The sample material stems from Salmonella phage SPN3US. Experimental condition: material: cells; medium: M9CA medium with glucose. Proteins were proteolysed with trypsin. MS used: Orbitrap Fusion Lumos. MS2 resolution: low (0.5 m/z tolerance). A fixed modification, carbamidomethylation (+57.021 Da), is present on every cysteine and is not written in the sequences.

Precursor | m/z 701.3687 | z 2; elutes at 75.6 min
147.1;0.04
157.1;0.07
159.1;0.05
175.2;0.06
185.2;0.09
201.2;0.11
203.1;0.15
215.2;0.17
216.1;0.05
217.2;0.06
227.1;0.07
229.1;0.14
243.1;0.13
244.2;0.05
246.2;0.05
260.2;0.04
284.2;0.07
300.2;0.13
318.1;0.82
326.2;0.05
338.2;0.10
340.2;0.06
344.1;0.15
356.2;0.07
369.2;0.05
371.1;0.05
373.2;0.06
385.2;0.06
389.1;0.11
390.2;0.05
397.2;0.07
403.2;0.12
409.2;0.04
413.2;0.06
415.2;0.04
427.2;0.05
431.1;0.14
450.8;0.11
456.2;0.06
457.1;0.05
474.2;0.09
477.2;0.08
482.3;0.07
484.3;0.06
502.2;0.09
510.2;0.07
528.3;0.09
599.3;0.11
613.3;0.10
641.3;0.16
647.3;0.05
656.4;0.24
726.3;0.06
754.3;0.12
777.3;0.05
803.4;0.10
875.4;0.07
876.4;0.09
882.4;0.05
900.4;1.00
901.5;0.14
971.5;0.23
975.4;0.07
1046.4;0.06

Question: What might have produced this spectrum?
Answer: SDDLAPFGPELLK
Estimated probability: 0.99

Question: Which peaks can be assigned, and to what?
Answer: 147.1 y1; 260.2 y2; 373.2 y3; 599.3 y5; 656.4 y6; 803.4 y7; 900.4 y8; 450.8 y8²⁺; 971.5 y9; 203.1 b2; 318.1 b3; 431.1 b4; 243.1 y2-NH3; 356.2 y3-NH3; 185.2 b2-H2O; 300.2 b3-H2O; 413.2 b4-H2O; 175.2 a2; 403.2 a4; 474.2 a5; 502.2 b5 or y4; 901.5 y8 M+1

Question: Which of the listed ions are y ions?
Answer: y1, y2, y3, y5, y6, y7, y8 and y9.

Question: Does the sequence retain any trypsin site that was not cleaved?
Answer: It has none.

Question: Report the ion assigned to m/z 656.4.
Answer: It is y6 at m/z 656.4: the last 6 residues (GPELLK), charge 1+.

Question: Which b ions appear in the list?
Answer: b2, b3 and b4.